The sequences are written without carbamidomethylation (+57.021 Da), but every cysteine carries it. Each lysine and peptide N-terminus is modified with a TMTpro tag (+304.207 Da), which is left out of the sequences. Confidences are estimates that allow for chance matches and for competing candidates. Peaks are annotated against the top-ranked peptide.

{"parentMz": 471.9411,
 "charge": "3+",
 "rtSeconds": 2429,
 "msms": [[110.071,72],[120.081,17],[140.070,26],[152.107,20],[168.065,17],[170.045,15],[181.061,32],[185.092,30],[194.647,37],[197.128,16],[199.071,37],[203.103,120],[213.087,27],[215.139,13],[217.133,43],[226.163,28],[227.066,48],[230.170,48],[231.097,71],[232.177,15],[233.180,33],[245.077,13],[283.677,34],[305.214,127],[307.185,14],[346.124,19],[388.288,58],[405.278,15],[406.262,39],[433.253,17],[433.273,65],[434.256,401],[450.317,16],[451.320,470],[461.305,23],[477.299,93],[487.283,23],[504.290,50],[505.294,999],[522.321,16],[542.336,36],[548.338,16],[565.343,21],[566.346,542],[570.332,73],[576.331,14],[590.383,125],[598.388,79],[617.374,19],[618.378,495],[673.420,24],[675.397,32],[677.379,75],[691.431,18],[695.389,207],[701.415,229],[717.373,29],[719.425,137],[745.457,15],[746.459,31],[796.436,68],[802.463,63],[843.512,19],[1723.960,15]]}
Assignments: y1 +K 451.320; y1 2+ 226.163; y2 +D 566.346; y2 2+ 283.677; y3 +E 695.389; y4 +T 796.436; b1 +E 434.256; b2 +A 505.294; b3 +L 618.378; b4 +T 719.425; y2-H2O 548.338; y3-H2O 677.379; b2-H2O 487.283; b4-H2O 701.415; a1 406.262; a2 477.299; a3 590.383; a4 691.431; int. LT-H2O 197.128; int. TE-CO 203.103; int. TE-H2O 213.087; int. LT 215.139; int. ED-H2O 227.066; int. TE 231.097; int. ED 245.077; int. TED 346.124; cleaved tag 305.214
Assignment: EALTEDK (secure, 99%)
PTMs: only the fixed ones
Formula: C49[13C]14H106N10[15N]4O21
Mass error: +0.5 ppm
Share of listed intensity explained: 79%
Bonds covered: 6 of 6
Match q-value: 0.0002

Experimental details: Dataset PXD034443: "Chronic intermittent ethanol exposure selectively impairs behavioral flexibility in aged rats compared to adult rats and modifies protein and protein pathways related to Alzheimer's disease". Source organism: Rattus norvegicus. Recorded for this sample: material: hippocampus; time: aged (70 weeks old at start); tmt mix: ethanol gavage and water gavage rats; fraction: 16. Peptides were generated by digestion with trypsin. The peptides were measured on Q Exactive HF.